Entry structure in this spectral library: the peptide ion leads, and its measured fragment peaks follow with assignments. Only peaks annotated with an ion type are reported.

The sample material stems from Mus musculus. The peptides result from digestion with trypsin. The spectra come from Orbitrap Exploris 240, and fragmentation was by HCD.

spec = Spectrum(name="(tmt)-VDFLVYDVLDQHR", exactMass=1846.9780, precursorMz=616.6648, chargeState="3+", peaks={110.071: (136, "imm(H)"), 120.081: (258, "imm(F)"), 136.075: (802, "imm(Y)"), 158.092: (50, "y1-NH3"), 175.119: (274, "y1"), 230.169: (160, "intact tag"), 251.103: (41, "internal-YD-CO"), 279.097: (103, "internal-YD"), 295.151: (55, "y2-NH3"), 312.178: (76, "y2"), 329.238: (78, "b1"), 378.166: (63, "internal-VYD"), 422.225: (45, "y3-H2O"), 423.210: (49, "y3-NH3"), 440.236: (365, "y3"), 444.265: (543, "b2"), 538.235: (46, "y4-NH3"), 555.262: (271, "y4"), 563.338: (139, "a3"), 591.333: (903, "b3"), 668.346: (336, "y5"), 676.422: (169, "a4"), 704.416: (999, "b4"), 767.414: (264, "y6"), 775.488: (53, "a5"), 803.485: (338, "b5"), 882.441: (299, "y7"), 1045.505: (264, "y8"), 1081.574: (170, "b7"), 1144.575: (45, "y9")})
Est. probability: 99%